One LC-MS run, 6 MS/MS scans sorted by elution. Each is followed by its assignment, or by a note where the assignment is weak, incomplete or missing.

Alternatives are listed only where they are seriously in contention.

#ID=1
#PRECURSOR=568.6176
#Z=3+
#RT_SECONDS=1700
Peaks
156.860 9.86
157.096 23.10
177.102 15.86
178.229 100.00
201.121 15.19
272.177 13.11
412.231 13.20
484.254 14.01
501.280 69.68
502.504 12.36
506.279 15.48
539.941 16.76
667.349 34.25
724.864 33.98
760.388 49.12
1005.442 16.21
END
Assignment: SPADGGGLVDGGVVPQTR with a sodium ion in place of a proton (+21.982 Da) (unlocalised)
Posterior probability: 40%
Runners-up: other [60%]
Matched peaks:
157.096	a2
484.254	y4-NH3
501.280	y4
667.349	y14^2+
724.864	y15^2+
760.388	y16^2+
1005.442	b12

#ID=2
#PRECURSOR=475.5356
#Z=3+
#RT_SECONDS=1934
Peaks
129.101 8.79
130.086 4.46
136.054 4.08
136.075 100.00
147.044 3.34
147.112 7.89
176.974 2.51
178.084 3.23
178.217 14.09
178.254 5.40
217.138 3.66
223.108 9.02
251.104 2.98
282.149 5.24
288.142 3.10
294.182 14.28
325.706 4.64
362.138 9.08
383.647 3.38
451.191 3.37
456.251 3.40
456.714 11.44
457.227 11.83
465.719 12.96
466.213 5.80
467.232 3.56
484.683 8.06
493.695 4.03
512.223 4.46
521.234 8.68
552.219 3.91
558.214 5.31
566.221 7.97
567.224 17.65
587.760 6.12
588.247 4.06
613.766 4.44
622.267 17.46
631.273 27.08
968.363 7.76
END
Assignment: YSDEPLVSSDFK + a calcium ion in place of two protons (+37.947 Da) (site open)
Posterior probability: 40%
Runners-up: other [60%]
Matched peaks:
129.101	y1-H2O
130.086	y1-NH3
136.075	Imm-Y
147.112	y1
223.108	a2
251.104	b2
294.182	y2
456.714	y8-H2O^2+
465.719	y8^2+
521.234	y9-H2O^2+
587.760	y10^2+
622.267	y11-H2O^2+
631.273	y11^2+

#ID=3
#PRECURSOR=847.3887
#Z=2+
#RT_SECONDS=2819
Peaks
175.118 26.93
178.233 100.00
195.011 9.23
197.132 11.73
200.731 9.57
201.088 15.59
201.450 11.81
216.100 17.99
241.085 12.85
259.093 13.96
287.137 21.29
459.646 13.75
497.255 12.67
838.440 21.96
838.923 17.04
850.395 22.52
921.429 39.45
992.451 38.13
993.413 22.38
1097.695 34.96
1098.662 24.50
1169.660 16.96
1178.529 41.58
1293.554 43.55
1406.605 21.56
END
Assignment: QSALDWAASEAAMADR with an M+1 precursor
Posterior probability: 90%
Runners-up: none
Chemical formula: C70H109N21O26S; Share of listed intensity explained: 30%; Protein: Uncharacterized protein (I4F81_003438, A0ACC3BTH2)
Matched peaks:
175.118	y1
216.100	b2
287.137	b3
992.451	y10
1178.529	y11
1293.554	y12

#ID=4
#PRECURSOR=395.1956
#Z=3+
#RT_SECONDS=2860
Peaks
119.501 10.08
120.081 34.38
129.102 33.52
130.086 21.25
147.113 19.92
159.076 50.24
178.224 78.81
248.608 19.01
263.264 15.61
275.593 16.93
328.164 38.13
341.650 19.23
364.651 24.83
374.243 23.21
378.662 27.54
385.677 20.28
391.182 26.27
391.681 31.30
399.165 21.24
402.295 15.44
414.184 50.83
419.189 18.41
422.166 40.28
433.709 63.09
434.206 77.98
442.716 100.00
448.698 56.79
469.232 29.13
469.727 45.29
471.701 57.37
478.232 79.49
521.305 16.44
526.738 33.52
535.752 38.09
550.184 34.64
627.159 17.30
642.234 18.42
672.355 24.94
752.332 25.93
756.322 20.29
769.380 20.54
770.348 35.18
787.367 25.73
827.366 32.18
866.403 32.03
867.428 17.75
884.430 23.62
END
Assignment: LDAPDIFGAVK + a calcium ion in place of two protons (+37.947 Da) (site open)
Posterior probability: 90%
Runners-up: none
Protein: Uncharacterized protein (I4F81_000523, A0ACC3BIX4)
Matched peaks:
120.081	Imm-F
129.102	y1-H2O
130.086	y1-NH3
147.113	y1
374.243	y4
385.677	y7-NH3^2+
433.709	y8-H2O^2+
434.206	y8-NH3^2+
442.716	y8^2+
469.232	y9-H2O^2+
469.727	y9-NH3^2+
478.232	y9^2+
521.305	y5
526.738	y10-H2O^2+
535.752	y10^2+
550.184	b5
770.348	y7-NH3
787.367	y7
866.403	y8-H2O
884.430	y8

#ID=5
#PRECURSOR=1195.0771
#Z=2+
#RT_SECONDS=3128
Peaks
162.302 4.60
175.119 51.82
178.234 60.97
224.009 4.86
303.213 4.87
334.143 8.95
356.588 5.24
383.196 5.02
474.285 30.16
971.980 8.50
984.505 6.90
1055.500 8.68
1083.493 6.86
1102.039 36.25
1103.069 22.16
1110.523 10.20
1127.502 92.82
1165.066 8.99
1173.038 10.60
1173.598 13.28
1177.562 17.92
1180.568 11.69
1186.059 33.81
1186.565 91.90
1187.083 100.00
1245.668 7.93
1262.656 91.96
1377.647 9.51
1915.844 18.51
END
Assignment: GEFLSNTQLDALSSMVAEGNKR, carrying a sodium ion in place of a proton (+21.982 Da) at an undetermined site
Posterior probability: 40%
Runners-up: other [60%]
Matched peaks:
175.119	y1
303.213	y2
334.143	b3
474.285	y4
971.980	y18^2+
1102.039	y20^2+
1127.502	b10
1173.598	y11-H2O
1186.059	precursor-H2O^2+
1186.565	precursor-NH3^2+
1262.656	y12
1915.844	b18

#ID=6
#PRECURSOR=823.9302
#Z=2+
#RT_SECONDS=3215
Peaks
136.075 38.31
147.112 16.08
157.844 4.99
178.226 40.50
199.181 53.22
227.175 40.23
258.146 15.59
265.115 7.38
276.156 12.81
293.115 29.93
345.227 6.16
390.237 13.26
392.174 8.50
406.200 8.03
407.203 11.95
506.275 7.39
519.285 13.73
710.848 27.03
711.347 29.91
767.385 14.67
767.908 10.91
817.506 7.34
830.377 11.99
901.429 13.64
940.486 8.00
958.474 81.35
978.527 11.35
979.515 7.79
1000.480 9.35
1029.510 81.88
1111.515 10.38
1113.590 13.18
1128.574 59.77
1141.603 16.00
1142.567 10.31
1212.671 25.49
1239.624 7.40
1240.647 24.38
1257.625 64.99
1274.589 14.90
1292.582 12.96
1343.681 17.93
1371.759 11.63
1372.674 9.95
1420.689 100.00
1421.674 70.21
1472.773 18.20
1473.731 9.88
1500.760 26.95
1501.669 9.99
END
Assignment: no confident match

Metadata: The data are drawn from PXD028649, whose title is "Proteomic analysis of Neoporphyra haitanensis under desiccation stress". Sample organism: Pyropia haitanensis. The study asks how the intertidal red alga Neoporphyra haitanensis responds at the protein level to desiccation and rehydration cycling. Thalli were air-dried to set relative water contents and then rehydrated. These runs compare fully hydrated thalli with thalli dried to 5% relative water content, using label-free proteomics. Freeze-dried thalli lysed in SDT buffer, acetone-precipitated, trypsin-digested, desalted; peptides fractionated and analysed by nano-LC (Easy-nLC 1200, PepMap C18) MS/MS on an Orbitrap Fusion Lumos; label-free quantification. Conditions of this sample: material: thalli; treatment: hydrated (control). Protease for the digest: trypsin. Run on Orbitrap Fusion Lumos, fragmented with HCD.